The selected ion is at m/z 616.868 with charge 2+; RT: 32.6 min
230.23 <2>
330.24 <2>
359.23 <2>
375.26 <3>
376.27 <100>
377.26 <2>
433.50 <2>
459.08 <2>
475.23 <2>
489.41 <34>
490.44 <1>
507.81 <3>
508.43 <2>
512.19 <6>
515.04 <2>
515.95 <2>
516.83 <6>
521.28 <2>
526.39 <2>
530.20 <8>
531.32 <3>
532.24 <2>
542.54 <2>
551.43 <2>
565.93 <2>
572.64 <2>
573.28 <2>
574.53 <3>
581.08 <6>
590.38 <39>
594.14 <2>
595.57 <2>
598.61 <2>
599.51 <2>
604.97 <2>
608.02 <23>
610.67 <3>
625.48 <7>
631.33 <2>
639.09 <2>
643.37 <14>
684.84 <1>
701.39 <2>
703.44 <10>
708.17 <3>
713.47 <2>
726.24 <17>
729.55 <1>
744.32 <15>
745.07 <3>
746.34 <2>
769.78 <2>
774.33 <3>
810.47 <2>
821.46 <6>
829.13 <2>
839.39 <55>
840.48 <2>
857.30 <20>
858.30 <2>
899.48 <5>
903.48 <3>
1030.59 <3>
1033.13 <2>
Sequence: TVEEALTIK[TMT6plex]
P(correct): 0.99
Formula: C52[13C]4H98N11[15N]O18 | Bond coverage: 6 of 8 | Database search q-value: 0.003 | Residues whose order the peaks leave open: T1-V2, E4-A5
Marked peaks: 376.27 = y1, 489.41 = y2, 590.38 = y3, 703.44 = y4, 903.48 = y6, 516.83 = y7++, 330.24 = b3, 530.20 = b5, 643.37 = b6, 744.32 = b7, 857.30 = b8, 359.23 = y1-NH3, 573.28 = y3-NH3, 507.81 = y7-H2O++, 512.19 = b5-H2O, 726.24 = b7-H2O, 839.39 = b8-H2O, 608.02 = parent-H2O++, 377.26 = y1 isotope, 490.44 = y2 isotope, 531.32 = b5 isotope, 840.48 = b8-H2O isotope, 858.30 = b8 isotope

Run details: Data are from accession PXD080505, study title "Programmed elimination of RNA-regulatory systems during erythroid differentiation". Organisms in this study: Homo sapiens and Mus musculus. Sample conditions: material: sorted blood reticulocytes; method: TMT multiplexed, SPS-MS3 with FAIMS; fraction: BPRP fraction 08. The peptides result from digestion with trypsin. Fragmentation by CID. Fragment masses are of low resolution, good to about 0.5 m/z.